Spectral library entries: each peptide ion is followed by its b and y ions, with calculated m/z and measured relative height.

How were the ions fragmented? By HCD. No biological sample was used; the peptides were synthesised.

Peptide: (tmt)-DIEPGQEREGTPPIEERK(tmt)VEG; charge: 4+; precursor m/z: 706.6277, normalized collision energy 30
(345.197, 230) "b1";
(409.258, 230) "y5++";
(458.281, 154) "b2";
(473.780, 999) "y6++";
(577.804, 77) "b8++";
(587.324, 768) "b3";
(609.337, 154) "y14+++";
(691.896, 384) "y10++";
(721.360, 461) "b11++";
(741.398, 77) "b5";
(746.396, 845) "y18+++";
(770.930, 230) "y12++";
(827.104, 230) "y20+++";
(835.452, 230) "y13++";
(874.954, 77) "b14++";
(939.476, 307) "b15++"

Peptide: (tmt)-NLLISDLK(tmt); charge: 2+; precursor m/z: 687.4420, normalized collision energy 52
(344.213, 999) "b1";
(376.276, 130) "y1";
(457.297, 370) "b2";
(489.360, 100) "y2";
(570.381, 110) "b3";
(683.465, 10) "b4";
(691.419, 20) "y4";
(885.524, 10) "b6"

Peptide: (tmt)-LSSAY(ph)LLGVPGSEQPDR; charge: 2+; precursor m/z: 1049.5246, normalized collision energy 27
(175.119, 200) "y1";
(343.254, 170) "b1";
(387.199, 170) "y3";
(430.286, 120) "b2";
(515.257, 130) "y4";
(517.318, 70) "b3";
(588.355, 60) "b4";
(731.332, 40) "y6";
(831.385, 60) "b5";
(885.406, 999) "y8";
(944.469, 90) "b6";
(984.474, 80) "y9";
(1041.496, 300) "y10";
(1057.553, 180) "b7";
(1114.575, 110) "b8";
(1154.580, 80) "y11";
(1213.643, 699) "b9";
(1267.664, 40) "y12";
(1583.792, 30) "b13";
(1668.763, 40) "y15";
(1755.795, 60) "y16";
(1923.930, 40) "b16"